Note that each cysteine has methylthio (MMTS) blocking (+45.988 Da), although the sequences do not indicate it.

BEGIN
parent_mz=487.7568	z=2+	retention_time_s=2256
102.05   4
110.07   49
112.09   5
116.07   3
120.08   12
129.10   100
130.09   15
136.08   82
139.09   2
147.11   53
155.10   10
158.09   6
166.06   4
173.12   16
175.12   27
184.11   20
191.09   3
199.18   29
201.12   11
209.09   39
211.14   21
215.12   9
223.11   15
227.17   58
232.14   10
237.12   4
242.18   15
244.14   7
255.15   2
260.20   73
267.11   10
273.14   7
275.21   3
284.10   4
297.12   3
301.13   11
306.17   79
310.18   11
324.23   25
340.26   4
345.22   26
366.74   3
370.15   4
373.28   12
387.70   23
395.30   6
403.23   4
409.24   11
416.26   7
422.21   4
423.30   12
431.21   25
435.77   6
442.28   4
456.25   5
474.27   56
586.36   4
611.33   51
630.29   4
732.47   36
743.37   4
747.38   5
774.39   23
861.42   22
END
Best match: LSYHEIGR (0.99)
PTMs: none
Theoretical neutral mass: 973.4981 Da
Precursor error: +0.9 ppm
Share of listed intensity explained: 44%
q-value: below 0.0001
Neutral mass: 973.499 Da
What each peak is: 175.12 -> y1, 232.14 -> y2, 345.22 -> y3, 474.27 -> y4, 611.33 -> y5, 306.17 -> y5(2+), 774.39 -> y6, 387.70 -> y6(2+), 861.42 -> y7, 431.21 -> y7(2+), 201.12 -> b2, 630.29 -> b5, 743.37 -> b6, 158.09 -> y1-17, 456.25 -> y4-18, 422.21 -> y7-18(2+), 267.11 -> int. HE, 301.13 -> int. YH, 110.07 -> imm H, 112.09 -> imm R-17, 136.08 -> imm Y

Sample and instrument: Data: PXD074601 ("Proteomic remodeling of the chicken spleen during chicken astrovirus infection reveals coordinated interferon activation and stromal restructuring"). The sample originates from Gallus gallus. Experimental condition: strain: specific-pathogen-free White Leghorn; material: spleen; time: 4 days post-infection. Protease used: trypsin. MS used: Q Exactive.